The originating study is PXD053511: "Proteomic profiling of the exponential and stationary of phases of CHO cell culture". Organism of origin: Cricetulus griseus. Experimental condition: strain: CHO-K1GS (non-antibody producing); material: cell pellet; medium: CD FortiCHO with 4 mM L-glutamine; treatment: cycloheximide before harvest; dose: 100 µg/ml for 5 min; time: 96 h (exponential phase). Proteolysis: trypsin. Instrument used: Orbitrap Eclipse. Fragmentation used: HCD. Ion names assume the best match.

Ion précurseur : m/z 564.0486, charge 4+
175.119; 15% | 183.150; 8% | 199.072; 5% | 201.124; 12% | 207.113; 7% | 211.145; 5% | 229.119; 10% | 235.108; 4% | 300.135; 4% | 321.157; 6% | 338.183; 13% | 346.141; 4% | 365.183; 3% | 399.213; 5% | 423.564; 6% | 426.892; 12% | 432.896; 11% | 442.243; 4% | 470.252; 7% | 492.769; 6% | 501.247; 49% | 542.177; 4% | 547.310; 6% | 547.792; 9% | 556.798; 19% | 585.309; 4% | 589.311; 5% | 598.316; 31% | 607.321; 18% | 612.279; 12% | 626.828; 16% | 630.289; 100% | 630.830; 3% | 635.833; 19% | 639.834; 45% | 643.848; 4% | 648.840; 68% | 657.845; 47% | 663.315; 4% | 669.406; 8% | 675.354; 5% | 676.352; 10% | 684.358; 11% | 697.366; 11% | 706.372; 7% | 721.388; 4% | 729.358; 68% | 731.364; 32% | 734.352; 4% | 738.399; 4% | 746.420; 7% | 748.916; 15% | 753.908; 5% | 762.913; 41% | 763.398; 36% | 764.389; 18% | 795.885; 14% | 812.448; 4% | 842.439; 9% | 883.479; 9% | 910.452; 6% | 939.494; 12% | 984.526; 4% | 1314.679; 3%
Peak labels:
175.119 y(1)
183.150 int PL-CO
201.124 int VE-CO
207.113 int AY-CO
211.145 int PL
229.119 int VE
235.108 int AY
321.157 y(2)-NH3
338.183 y(2)
365.183 y(5)++
442.243 b(7)++
470.252 y(7)++
492.769 b(8)++
501.247 y(3)
547.792 b(9)-H2O++
556.798 b(9)++
598.316 b(10)-H2O++
607.321 b(10)++
612.279 y(4)-H2O
630.289 y(4)
648.840 b(11)-H2O++
657.845 b(11)++
697.366 b(12)-H2O++
706.372 b(12)++
729.358 y(5)
746.420 b(6)
753.908 b(13)-H2O++
762.913 b(13)++
812.448 b(14)++
842.439 y(6)
883.479 b(7)
939.494 y(7)
984.526 b(8)
1314.679 b(11)
Likeliest peptide: IRLEAYHTQTTPLVEYYR - 0.99
Chemical formula: C103H157N27O30; Calculated mass: 2252.1590 Da; Backbone bonds with an ion: 12 of 17; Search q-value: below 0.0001; Precursor neutral mass: 2252.165 Da; Order taken from the database: I1-Y6